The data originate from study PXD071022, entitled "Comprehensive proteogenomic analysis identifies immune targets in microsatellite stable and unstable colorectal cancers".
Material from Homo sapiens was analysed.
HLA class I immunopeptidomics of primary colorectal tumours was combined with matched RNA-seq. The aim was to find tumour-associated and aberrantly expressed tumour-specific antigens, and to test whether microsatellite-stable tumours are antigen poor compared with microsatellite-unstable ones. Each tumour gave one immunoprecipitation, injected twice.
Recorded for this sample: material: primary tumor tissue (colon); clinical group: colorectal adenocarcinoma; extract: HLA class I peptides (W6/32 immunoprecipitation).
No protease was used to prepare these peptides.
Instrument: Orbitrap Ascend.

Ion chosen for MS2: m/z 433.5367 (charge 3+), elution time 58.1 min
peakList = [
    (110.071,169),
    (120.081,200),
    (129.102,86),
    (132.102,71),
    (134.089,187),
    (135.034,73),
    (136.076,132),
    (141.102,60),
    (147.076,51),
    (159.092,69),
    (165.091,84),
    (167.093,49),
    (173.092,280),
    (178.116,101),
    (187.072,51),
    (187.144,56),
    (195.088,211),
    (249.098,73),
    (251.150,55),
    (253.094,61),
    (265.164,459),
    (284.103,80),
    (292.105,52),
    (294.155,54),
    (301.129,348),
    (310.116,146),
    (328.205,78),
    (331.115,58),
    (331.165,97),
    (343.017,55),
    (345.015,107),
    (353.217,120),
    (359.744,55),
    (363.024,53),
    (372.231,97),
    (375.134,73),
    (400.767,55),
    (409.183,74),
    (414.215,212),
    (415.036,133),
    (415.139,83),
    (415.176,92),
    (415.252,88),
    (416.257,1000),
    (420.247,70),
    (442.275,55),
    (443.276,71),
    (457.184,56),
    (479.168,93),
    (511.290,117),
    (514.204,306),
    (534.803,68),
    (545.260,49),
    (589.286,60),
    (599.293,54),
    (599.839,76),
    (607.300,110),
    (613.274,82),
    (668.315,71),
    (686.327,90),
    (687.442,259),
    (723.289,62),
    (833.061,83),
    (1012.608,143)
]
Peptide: YHIQGSVGHDW
Estimated probability: 99%
PTMs: none
Elemental formula: C59H79N17O17
Matched intensity: 24%
Backbone bonds with an ion: 6 of 10
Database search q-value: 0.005
Species: Homo sapiens
Stretches of unproven order: Y1-H2, Q4-G5, H9-W11
Ion assignments: imm H (110.071), imm Y (136.076), imm W (159.092), int VGH (294.155), b_2 (301.129), int GHD (310.116), int VGHD (409.183), b_3 (414.215), y_3 (457.184), y_4 (514.204), b_5 (599.293), y_5 (613.274), b_6-H2O (668.315), b_6 (686.327)